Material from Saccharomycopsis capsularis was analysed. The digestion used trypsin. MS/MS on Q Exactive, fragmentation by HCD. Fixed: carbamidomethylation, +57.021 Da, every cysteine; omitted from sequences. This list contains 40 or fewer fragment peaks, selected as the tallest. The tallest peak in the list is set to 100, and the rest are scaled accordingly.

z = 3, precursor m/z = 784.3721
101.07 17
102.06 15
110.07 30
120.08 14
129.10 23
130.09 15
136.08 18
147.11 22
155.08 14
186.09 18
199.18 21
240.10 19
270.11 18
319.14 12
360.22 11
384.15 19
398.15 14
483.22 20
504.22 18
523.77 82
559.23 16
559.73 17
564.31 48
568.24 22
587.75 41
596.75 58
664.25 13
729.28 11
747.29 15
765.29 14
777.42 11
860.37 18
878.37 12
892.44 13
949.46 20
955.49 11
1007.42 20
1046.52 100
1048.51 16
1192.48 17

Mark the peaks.
147.11,y1 +K
360.22,y3 +NV
564.31,y5 +GF
777.42,y7 +NV
892.44,y8 +D
949.46,y9 +G
1046.52,y10 +P
523.77,y10++
398.15,b3 +EMH
664.25,b5 +HE
765.29,b6 +T
878.37,b7 +L
1007.42,b8 +E
504.22,b8++
568.24,b9++ +Q
1192.48,b10 +G
596.75,b10++
129.10,y1-H2O
130.09,y1-NH3
747.29,b6-H2O
860.37,b7-H2O
559.23,b9-H2O++
559.73,b9-NH3++
587.75,b10-H2O++
102.06,a1
155.08,int PG
186.09,int QG
270.11,int PGD
319.14,int GFN
384.15,int PGDN
483.22,int PGDNV
101.07,immonium Q
110.07,immonium H
120.08,immonium F

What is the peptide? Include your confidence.
EMHHETLEQGLPGDNVGFNVK
Reliability: 0.99

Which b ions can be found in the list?
b3, b5, b6, b7, b8, b9 and b10.

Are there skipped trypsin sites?
Missed cleavages: none.

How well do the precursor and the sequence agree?
Calc. m/z 784.3743, error -2.9 ppm.

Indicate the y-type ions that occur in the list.
y1, y3, y5, y7, y8, y9 and y10.